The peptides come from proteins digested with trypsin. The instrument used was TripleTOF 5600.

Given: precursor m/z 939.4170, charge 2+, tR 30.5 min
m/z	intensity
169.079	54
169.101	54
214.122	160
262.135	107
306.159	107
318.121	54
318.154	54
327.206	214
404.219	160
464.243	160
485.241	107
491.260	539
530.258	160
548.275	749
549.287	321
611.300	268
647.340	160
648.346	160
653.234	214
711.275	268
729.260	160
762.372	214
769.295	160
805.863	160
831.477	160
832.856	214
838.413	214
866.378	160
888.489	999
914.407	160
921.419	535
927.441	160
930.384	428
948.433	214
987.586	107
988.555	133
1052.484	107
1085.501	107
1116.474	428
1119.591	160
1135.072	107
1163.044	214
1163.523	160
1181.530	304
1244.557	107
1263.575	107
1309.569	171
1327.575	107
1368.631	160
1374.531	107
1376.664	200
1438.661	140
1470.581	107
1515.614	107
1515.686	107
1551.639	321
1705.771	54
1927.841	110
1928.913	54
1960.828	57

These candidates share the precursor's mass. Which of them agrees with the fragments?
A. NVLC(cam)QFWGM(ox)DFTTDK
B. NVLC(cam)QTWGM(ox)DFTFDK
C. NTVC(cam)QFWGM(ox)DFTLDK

A. Per candidate, the matched b and y ions number 12 for A, 5 for B and 1 for C.

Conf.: confident, 99%
Assignments: b2 214.122, y2 262.135, b3 327.206, y4 464.243, y5 611.300, b6 762.372, y13++ 832.856, y8 930.384, b7 948.433, y9 1116.474, b12 1515.614, y12 1551.639